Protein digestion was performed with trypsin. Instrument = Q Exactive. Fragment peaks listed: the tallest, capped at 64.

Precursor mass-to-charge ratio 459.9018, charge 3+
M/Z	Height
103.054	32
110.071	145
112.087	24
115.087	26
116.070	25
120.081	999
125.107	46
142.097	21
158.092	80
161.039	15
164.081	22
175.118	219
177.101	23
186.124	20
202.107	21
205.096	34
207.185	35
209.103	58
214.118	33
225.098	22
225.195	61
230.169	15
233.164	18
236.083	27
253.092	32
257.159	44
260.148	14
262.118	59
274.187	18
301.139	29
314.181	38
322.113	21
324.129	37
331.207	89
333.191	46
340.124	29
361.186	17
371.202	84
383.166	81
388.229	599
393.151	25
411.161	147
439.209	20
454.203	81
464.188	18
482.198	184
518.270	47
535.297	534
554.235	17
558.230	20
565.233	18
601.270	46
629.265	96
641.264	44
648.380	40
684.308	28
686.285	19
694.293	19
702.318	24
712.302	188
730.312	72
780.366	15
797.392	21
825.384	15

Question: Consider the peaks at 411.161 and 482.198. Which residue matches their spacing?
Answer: With a residue mass of 71.037, alanine (A) matches the gap of 71.037.

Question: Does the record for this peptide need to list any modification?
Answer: No, none.

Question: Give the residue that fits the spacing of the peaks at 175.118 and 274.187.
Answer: gap=99.069; residue=valine (V); residue mass=99.068

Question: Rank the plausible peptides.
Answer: ASDHAFTIFGGVR
Probability correct: 0.99

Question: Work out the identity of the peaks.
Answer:
m/z 120.081: immonium F
m/z 388.229: y(4)
m/z 535.297: y(5)
m/z 175.118: y(1)
m/z 712.302: b(7)-18
m/z 482.198: b(5)
m/z 411.161: b(4)
m/z 110.071: immonium H
m/z 629.265: b(6)
m/z 331.207: y(3)
m/z 371.202: y(4)-17
m/z 383.166: a(4)
m/z 454.203: a(5)
m/z 158.092: y(1)-17
m/z 730.312: b(7)
m/z 262.118: int(FGG)
m/z 209.103: int(HA)
m/z 518.270: y(5)-17
m/z 601.270: a(6)
m/z 257.159: y(2)-17
m/z 648.380: y(6)
m/z 314.181: y(3)-17
m/z 324.129: int(DHA)
m/z 205.096: int(FG)
m/z 214.118: int(GGV)
m/z 253.092: int(DH)
m/z 340.124: int(SDH)
m/z 393.151: b(4)-18
m/z 112.087: immonium R-17
m/z 702.318: a(7)
m/z 177.101: int(FG-28)
m/z 225.098: int(DH-28)
m/z 322.113: int(SDH-18)
m/z 464.188: b(5)-18
m/z 274.187: y(2)
m/z 361.186: int(FGGV)
m/z 825.384: b(8)-18

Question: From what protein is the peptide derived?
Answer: Uncharacterized protein (NEMVEDRAFT_v1g207976, A7S7G8), residues 654 to 666.

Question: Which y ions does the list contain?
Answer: y1, y2, y3, y4, y5 and y6.